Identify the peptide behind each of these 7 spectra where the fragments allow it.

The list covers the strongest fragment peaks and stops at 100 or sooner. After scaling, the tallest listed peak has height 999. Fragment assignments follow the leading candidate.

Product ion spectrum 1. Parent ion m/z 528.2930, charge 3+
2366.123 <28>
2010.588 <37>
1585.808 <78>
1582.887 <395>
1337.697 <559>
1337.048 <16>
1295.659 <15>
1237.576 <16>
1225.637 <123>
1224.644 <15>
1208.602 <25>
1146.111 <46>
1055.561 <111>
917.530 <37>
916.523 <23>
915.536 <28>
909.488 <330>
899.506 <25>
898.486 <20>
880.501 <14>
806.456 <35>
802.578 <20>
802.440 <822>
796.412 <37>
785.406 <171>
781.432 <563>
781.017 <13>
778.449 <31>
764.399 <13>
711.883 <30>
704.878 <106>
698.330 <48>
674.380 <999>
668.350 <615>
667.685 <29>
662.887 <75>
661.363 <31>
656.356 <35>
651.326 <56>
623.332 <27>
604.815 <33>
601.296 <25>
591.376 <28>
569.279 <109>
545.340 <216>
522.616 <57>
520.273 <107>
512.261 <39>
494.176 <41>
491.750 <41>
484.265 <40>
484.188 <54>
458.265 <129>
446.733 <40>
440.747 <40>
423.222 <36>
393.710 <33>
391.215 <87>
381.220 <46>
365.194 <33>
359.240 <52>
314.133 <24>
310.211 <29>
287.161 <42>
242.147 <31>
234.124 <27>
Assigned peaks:
359.24,y3 +LAR
545.34,y4 +K[Carboxymethyl]
674.38,y5 +E
802.44,y6 +Q
915.54,y7 +I
458.27,y7++
365.19,b3 +IHN
512.26,b4 +F
569.28,b5 +G
668.35,b6 +V
781.43,b7 +I
391.22,b7++
909.49,b8 +Q
1224.64,b10 +EK[Carboxymethyl]
1337.70,b11 +L
704.88,b12++ +A
785.41,y6-NH3
898.49,y7-NH3
651.33,b6-NH3
764.40,b7-NH3
446.73,b8-NH3++
484.27,a4
522.62,parent-NH3+++
242.15,int. IQ
Match: IHNFGVIQEK[Carboxymethyl]LAR, 0.75

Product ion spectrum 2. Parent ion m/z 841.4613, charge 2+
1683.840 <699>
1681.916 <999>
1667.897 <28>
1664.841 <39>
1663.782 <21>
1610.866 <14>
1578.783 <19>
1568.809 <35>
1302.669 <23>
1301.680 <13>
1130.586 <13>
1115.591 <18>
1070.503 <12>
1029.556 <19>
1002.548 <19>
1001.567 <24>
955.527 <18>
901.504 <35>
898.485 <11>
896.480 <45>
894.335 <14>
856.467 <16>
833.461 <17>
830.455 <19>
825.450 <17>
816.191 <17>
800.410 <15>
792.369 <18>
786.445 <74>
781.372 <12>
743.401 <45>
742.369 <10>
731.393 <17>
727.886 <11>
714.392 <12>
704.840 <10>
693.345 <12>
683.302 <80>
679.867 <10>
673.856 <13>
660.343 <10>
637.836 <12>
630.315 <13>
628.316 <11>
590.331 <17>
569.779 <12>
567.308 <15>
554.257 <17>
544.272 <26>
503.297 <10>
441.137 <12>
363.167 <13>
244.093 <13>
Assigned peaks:
503.30,y4
590.33,y5 +S
786.45,y7 +PV
1115.59,y9 +DK[hydroxyisobutyryl]
1301.68,y11 +DA
1610.87,y14 +PVI
567.31,b6
896.48,b8 +DK[hydroxyisobutyryl]
1681.92,parent
Match: APVIDADK[hydroxyisobutyryl]PVSSQLR, 0.40

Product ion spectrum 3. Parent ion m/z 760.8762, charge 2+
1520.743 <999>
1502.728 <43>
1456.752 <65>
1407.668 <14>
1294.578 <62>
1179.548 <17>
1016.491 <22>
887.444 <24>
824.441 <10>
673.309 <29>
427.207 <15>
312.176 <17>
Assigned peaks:
312.18,y2 +HR
427.21,y3 +D
673.31,y5 +M[Oxidation]V
887.44,y6 +K[hydroxyisobutyryl]
1016.49,y7 +E
1179.55,y8 +Y
1294.58,y9 +D
1407.67,y10 +I
1520.74,parent
Match: LIDYEK[hydroxyisobutyryl]M[Oxidation]VDHR, 0.90

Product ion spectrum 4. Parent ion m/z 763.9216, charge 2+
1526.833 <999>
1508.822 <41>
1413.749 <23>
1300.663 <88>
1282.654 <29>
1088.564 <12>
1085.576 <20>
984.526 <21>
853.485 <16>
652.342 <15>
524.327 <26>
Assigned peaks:
524.33,y4
853.49,y6 +K[hydroxyisobutyryl]D
984.53,y7 +M
1085.58,y8 +T
1300.66,y10 +SQ
1413.75,y11 +L
1282.65,y10-H2O
1526.83,parent
Match: LLSQTMK[hydroxyisobutyryl]DHLVR, 0.85

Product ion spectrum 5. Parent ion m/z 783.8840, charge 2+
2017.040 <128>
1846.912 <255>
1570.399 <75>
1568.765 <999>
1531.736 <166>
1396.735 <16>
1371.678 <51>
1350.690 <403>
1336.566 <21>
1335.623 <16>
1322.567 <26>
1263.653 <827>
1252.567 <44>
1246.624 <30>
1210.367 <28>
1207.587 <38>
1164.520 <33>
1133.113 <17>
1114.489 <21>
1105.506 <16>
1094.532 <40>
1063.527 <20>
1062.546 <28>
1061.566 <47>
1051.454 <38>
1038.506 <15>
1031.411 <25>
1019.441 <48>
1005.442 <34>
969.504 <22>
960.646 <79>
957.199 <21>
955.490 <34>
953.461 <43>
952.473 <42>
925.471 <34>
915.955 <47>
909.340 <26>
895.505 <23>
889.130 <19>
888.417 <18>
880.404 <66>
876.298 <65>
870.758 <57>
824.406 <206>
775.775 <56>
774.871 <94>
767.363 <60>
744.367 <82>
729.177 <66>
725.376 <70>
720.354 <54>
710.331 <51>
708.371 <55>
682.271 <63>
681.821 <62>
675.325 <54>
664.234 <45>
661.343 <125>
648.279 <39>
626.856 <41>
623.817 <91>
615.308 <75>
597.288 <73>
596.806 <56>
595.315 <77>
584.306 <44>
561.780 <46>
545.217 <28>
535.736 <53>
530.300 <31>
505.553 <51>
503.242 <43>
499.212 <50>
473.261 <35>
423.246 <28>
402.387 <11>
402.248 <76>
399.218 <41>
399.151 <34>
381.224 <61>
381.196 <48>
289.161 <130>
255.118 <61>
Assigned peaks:
289.16,y3 +GGR
402.25,y4 +L
530.30,y5 +Q
661.34,y6 +M
824.41,y7 +Y
952.47,y8 +Q
1263.65,y10 +PK[hydroxyisobutyryl]
1350.69,y11 +S
615.31,b5
1335.62,b11
1246.62,y10-NH3
623.82,y10-NH3++
597.29,b5-H2O
888.42,b7-H2O
1019.44,b8-H2O
774.87,parent-H2O++
Match: ESSPK[hydroxyisobutyryl]QYMQLGGR, 0.90

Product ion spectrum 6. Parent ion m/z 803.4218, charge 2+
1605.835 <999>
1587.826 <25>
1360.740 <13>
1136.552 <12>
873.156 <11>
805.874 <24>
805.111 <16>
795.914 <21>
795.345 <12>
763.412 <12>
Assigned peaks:
1136.55,y8
1605.84,parent
Match: KDILK[hydroxyisobutyryl]DLVEMC[Carbamidomethyl]R, 0.25; alternatively K[hydroxyisobutyryl]DILKDLVEMC[Carbamidomethyl]R, 0.15
Positional isomers that this scan does not fully resolve.

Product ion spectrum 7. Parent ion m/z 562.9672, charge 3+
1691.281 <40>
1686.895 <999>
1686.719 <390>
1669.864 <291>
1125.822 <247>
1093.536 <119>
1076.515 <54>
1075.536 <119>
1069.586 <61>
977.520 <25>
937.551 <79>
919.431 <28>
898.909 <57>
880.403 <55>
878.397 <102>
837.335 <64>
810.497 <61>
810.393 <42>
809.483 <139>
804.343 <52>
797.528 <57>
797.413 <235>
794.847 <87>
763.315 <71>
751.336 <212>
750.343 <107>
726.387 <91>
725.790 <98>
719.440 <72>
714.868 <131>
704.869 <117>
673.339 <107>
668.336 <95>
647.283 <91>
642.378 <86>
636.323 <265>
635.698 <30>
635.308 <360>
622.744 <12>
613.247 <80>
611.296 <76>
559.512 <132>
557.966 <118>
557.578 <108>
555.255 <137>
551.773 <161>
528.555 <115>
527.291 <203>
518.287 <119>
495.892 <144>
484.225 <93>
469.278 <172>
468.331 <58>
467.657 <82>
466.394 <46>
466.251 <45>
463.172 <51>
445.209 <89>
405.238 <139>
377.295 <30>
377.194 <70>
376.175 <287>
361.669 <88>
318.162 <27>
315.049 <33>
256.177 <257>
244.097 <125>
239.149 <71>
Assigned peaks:
635.31,y5
318.16,y5++
750.34,y6 +D
878.40,y7 +Q
611.30,y9++ +EK[hydroxyisobutyryl]
256.18,b2 +VR
809.48,b6
937.55,b7 +Q
469.28,b7++
239.15,b2-NH3
518.29,b8-NH3++
704.87,b11-NH3++
Match: VRPLEK[hydroxyisobutyryl]QDPFESR, 0.40

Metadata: Organism of origin: Mus musculus. Digestion: trypsin. These spectra were measured on timsTOF Pro. Multiply charged fragments may be listed at their singly charged m/z, since the data were charge-deconvoluted.